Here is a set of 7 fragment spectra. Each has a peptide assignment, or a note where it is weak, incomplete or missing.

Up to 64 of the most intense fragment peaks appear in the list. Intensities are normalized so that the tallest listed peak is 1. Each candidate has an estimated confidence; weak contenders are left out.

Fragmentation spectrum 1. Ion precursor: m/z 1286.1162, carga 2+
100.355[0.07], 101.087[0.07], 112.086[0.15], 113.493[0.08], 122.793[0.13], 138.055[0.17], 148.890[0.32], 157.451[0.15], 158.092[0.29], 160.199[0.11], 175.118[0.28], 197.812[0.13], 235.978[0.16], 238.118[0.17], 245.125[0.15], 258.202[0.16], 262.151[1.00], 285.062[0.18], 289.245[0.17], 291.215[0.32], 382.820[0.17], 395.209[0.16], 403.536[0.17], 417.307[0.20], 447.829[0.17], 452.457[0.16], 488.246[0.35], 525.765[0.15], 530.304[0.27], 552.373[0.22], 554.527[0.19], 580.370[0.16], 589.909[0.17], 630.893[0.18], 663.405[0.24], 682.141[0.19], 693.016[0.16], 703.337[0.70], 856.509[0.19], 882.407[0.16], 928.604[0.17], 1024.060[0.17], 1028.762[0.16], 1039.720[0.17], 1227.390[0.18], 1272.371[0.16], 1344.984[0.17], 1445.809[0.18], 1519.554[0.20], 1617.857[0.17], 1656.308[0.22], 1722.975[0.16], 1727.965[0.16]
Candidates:
1. (itraq4)-K(itraq4)YTYNYEAESSSGVPGTADSR isolated at M+1 (prob. 90%)
Theoretical neutral mass: 2569.2176 Da | Order taken from the database: T3-V14, P15-D19
Peak labels: y(1) +R (175.118); y(2) +S (262.151); y(7) (703.337); b(1) +(itraq4)-K(itraq4) (417.307); b(2) +Y (580.370); y(1)-NH3 (158.092); y(2)-NH3 (245.125); b(3)-H2O (663.405); a(2) (552.373); immonium R-NH3 (112.086)

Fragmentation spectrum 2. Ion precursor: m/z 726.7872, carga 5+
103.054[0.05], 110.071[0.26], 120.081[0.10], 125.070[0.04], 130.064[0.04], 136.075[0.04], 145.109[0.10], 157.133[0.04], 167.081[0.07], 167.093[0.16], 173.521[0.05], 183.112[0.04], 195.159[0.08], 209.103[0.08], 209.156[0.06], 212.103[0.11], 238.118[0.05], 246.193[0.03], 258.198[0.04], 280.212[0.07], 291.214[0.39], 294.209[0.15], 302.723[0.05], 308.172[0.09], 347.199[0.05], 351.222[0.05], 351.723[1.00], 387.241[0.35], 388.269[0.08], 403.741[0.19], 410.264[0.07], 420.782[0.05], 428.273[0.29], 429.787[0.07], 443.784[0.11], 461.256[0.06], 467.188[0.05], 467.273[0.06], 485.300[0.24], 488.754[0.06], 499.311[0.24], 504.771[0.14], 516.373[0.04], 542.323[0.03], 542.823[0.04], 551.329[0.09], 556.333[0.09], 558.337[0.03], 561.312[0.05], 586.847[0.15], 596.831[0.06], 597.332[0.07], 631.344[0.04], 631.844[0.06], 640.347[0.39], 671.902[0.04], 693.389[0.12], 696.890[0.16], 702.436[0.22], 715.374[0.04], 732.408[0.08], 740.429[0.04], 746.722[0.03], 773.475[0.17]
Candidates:
1. (itraq4)-K(itraq4)VADALTNAVAHVDDM(ox)PNALSALSDLH(cam)AHK(itraq4) (prob. 45%)
2. (itraq4)-K(itraq4)VADALTNAVAHVDDMP(ox)NALSALSDLH(cam)AHK(itraq4) (prob. 20%)
3. (itraq4)-K(itraq4)VADALTNAVAHVDDM(ox)PNALSALSDLHAH(cam)K(itraq4) (prob. 5%)
4. something else (prob. 30%)
Peak labels for the leading candidate: y(1) +K(itraq4) (291.214); y(2) +H (428.273); y(3) +A (499.311); y(4) +H(cam) (693.389); y(4) 2+ (347.199); y(5) 2+ +L (403.741); y(6) 2+ +D (461.256); y(7) 2+ +S (504.771); y(8) 2+ +L (561.312); y(9) 2+ +A (596.831); y(10) 2+ +S (640.347); y(11) 2+ +L (696.890); y(12) 2+ +A (732.408); b(1) 2+ +(itraq4)-K(itraq4) (209.156); b(2) +V (516.373); b(3) 2+ +A (294.209); b(4) +D (702.436); b(4) 2+ (351.723); b(5) +A (773.475); b(5) 2+ (387.241); b(6) 2+ +L (443.784); b(8) 2+ +TN (551.329); b(9) 2+ +A (586.847); b(11) 2+ +VA (671.902); b(12) 2+ +H (740.429); b(19) 3+ (746.722); y(2)-H2O (410.264); y(10)-H2O 2+ (631.344); b(7)-H2O 2+ (485.300); b(8)-H2O 2+ (542.323); internal-AH (209.103); internal-PN (212.103); internal-LH(cam) (308.172); internal-HVDD (467.188); immonium H (110.071); tag ion (145.109); b(8)-H2O 2+ iso1 (542.823); y(9) 2+ iso1 (597.332)

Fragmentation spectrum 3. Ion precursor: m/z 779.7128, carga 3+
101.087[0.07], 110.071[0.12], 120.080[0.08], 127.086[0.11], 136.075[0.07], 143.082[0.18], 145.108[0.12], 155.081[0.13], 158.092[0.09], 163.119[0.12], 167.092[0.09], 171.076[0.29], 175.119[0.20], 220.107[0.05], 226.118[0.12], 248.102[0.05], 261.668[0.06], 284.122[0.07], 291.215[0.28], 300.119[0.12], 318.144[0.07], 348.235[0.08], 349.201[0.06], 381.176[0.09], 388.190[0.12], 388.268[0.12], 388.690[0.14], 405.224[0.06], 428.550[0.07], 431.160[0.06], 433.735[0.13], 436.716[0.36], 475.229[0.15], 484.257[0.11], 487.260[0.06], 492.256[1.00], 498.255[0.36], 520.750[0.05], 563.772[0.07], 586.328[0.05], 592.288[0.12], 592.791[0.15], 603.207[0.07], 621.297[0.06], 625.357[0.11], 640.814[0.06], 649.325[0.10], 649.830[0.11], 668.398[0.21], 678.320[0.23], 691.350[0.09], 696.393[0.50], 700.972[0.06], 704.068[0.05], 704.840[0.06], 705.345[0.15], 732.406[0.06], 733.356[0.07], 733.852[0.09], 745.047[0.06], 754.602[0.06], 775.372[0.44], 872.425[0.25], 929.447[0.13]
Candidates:
1. (itraq4)-RGPP(ox)GAP(ox)GEMGPQGPPGEP(ox)GFR (prob. 70%)
2. something else (prob. 30%)
Peak labels: y(1) +R (175.119); y(4) +P(ox)GF (492.256); y(5) +E (621.297); y(6) +G (678.320); y(7) +P (775.372); y(7) 2+ (388.190); y(8) +P (872.425); y(8) 2+ (436.716); y(9) +G (929.447); b(5) (625.357); b(6) +A (696.393); b(7) 2+ +P(ox) (405.224); b(8) 2+ +G (433.735); b(9) 2+ +E (498.255); b(10) 2+ +M (563.772); b(11) 2+ +G (592.288); b(12) 2+ +P (640.814); b(13) 2+ +Q (704.840); b(14) 2+ +G (733.356); y(1)-NH3 (158.092); y(4)-NH3 (475.229); y(10)-NH3 2+ (520.750); a(6) (668.398); internal-GP-CO (127.086); internal-P(ox)G-CO (143.082); internal-GP (155.081); internal-P(ox)G (171.076); internal-PQ (226.118); internal-PGE (284.122); internal-P(ox)GE (300.119); internal-P(ox)GF (318.144); internal-PPGE (381.176); internal-P(ox)GEM (431.160); immonium F (120.080); tag ion (145.108); b(11) 2+ iso1 (592.791); b(14) 2+ iso1 (733.852)

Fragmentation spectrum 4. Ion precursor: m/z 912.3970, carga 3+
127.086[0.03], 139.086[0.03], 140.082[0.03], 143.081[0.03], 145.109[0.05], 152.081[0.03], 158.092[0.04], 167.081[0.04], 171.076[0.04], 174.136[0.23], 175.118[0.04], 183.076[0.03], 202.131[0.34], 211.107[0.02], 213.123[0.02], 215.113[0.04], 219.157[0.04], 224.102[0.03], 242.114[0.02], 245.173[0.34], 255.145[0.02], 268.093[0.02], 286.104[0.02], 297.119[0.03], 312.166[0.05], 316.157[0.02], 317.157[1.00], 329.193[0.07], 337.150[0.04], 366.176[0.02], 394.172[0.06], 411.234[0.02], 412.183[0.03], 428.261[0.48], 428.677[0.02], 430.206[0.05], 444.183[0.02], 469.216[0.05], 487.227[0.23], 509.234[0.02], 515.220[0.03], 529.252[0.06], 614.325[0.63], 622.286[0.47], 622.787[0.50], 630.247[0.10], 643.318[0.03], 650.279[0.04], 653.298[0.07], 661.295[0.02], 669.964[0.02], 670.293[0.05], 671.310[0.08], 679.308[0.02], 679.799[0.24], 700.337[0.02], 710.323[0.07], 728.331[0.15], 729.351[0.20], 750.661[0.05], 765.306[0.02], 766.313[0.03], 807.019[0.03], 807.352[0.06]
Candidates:
1. (itraq4)-GDP(ox)GPSGPP(ox)GPP(ox)GDDGERGDDGEVGPR (prob. 60%)
2. something else (prob. 40%)
Peak labels: y(1) +R (175.118); y(3) +GP (329.193); y(4) +V (428.261); y(6) +GE (614.325); y(7) +D (729.351); y(10) 2+ +RGD (529.252); y(12) 2+ +GE (622.286); y(13) 2+ +D (679.799); y(25) 3+ (807.019); b(1) +(itraq4)-G (202.131); b(2) +D (317.157); b(3) +P(ox) (430.206); b(4) +G (487.227); b(6) +PS (671.310); b(7) +G (728.331); y(1)-NH3 (158.092); y(2)-NH3 (255.145); y(3)-NH3 (312.166); y(4)-NH3 (411.234); b(4)-H2O (469.216); b(6)-H2O (653.298); b(7)-H2O (710.323); a(1) (174.136); a(6) (643.318); a(7) (700.337); internal-P(ox)G-CO (143.081); internal-P(ox)G (171.076); internal-PP(ox) (211.107); internal-GPS-H2O (224.102); internal-GPS (242.114); internal-DP(ox)G (286.104); internal-P(ox)GPSG (412.183); internal-RGDD (444.183); internal-P(ox)GPSGP (509.234); tag ion (145.109); y(12) 2+ iso1 (622.787); y(25) 3+ iso1 (807.352)

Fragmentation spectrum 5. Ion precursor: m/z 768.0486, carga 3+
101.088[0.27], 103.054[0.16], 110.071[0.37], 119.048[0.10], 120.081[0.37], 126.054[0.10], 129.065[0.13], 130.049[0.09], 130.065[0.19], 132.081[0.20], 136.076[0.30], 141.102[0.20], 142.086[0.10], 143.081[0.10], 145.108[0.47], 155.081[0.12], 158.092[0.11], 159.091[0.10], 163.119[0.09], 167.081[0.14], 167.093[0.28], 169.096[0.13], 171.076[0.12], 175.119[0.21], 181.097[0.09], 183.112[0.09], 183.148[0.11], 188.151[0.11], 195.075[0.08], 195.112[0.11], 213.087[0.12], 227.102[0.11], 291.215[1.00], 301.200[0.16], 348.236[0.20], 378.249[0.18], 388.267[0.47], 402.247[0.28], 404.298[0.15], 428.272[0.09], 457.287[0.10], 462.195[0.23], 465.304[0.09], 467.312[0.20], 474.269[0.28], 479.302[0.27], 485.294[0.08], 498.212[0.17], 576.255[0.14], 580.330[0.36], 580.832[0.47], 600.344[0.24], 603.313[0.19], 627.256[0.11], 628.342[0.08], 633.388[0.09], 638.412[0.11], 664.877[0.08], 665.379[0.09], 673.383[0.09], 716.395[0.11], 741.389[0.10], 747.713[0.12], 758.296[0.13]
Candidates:
1. (itraq4)-IQK(itraq4)LE(cam)SDVSAQMEYC(cam)R (prob. 35%)
2. something else (prob. 65%)
Peak labels: y(1) +R (175.119); y(3) +YC(cam) (498.212); y(4) +E (627.256); y(5) +M (758.296); b(5) 2+ (479.302); b(7) 2+ +SD (580.330); b(9) 2+ +VS (673.383); y(1)-NH3 (158.092); immonium Y (136.076); tag ion (145.108); b(7) 2+ iso1 (580.832)

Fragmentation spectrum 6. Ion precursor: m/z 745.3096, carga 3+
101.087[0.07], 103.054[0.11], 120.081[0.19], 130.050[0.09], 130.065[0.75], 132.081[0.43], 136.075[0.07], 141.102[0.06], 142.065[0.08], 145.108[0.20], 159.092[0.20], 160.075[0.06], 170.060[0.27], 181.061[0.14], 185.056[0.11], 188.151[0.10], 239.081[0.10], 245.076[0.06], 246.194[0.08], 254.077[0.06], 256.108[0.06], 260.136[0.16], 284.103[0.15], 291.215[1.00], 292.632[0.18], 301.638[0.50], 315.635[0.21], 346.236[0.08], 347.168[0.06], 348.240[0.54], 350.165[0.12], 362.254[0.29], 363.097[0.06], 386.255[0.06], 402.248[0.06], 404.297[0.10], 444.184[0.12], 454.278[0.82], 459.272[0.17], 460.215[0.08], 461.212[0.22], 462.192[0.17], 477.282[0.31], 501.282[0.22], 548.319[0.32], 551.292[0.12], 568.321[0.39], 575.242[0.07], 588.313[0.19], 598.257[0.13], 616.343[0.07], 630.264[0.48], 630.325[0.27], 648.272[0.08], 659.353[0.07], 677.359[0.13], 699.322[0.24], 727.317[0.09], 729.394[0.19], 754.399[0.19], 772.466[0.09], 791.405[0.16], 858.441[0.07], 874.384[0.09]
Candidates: unknown

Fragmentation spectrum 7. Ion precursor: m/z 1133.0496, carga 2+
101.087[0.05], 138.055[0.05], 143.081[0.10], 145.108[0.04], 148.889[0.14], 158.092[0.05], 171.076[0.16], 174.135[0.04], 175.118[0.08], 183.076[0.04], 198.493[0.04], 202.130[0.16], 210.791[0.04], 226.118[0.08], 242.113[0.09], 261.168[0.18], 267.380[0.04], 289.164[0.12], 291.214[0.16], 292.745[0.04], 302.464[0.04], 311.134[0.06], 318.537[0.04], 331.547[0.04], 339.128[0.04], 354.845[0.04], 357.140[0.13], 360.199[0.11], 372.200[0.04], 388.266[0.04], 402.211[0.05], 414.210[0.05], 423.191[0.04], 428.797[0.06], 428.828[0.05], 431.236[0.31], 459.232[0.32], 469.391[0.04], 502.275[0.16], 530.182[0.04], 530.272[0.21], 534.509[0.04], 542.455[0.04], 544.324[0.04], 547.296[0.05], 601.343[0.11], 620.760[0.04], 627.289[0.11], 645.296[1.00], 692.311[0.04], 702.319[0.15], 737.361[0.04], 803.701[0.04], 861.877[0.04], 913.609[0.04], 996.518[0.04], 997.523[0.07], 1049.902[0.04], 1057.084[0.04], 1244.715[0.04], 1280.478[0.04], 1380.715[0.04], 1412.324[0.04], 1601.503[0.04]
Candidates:
1. (itraq4)-GSP(ox)GADGPAGAP(ox)GTP(ox)GPQGIAGQR (prob. 65%)
2. something else (prob. 35%)
Peak labels: y(1) +R (175.118); y(3) +GQ (360.199); y(4) +A (431.236); y(5) +I (544.324); y(6) +G (601.343); y(10) (996.518); b(1) +(itraq4)-G (202.130); b(2) +S (289.164); b(3) +P(ox) (402.211); b(4) +G (459.232); b(5) +A (530.272); b(6) +D (645.296); b(7) +G (702.319); y(1)-NH3 (158.092); y(4)-NH3 (414.210); b(6)-H2O (627.289); a(1) (174.135); a(2) (261.168); a(5) (502.275); internal-P(ox)G-CO (143.081); internal-P(ox)G (171.076); internal-PQ (226.118); internal-P(ox)GA (242.113); internal-P(ox)GAD (357.140); tag ion (145.108)

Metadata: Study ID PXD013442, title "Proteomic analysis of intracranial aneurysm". The biological material was derived from Homo sapiens. The study examines the proteomic basis of intracranial aneurysm formation, rupture and subsequent cerebral vasospasm. Pooled brain vessel tissue and serum from three patient subgroups with intracranial aneurysm and a control group without cerebrovascular disorder were compared by iTRAQ labelling, with each run holding all four groups. Conditions of this sample: material: brain vessel tissue; groups in itraq mix: control and three intracranial aneurysm subgroups (pooled). enzyme=trypsin. For these measurements the instrument was LTQ Orbitrap and fragmentation was done by HCD.